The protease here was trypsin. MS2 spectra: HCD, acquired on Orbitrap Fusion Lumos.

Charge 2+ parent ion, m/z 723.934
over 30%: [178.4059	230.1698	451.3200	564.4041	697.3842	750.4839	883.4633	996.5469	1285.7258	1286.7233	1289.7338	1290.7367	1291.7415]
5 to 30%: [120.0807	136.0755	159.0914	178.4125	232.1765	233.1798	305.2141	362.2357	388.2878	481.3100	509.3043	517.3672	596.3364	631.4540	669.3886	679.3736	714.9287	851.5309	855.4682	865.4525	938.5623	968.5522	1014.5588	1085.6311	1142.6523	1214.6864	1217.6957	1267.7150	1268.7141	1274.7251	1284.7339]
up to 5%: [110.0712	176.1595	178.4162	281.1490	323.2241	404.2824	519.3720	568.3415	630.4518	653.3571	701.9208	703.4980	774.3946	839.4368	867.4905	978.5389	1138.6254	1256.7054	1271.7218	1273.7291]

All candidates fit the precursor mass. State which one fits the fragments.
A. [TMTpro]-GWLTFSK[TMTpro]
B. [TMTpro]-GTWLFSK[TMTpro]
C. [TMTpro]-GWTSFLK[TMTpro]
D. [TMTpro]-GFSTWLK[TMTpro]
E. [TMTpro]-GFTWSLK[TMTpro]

D, [TMTpro]-GFSTWLK[TMTpro]. Matched b and y fragment ions: 4 for A, 4 for B, 6 for C, 12 for D and 8 for E.

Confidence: 99%
Fragment annotation: y1 at 451.3200, y2 at 564.4041, y3 at 750.4839, y4 at 851.5309, y5 at 938.5623, y6 at 1085.6311, b1 at 362.2357, b2 at 509.3043, b3 at 596.3364, b4 at 697.3842, b5 at 883.4633, b6 at 996.5469, b4-H2O at 679.3736, b5-H2O at 865.4525, b6-H2O at 978.5389, a2 at 481.3100, a3 at 568.3415, a4 at 669.3886, a5 at 855.4682, a6 at 968.5522, p-H2O^2 at 714.9287, imm. F at 120.0807, imm. W at 159.0914, cleaved tag at 305.2141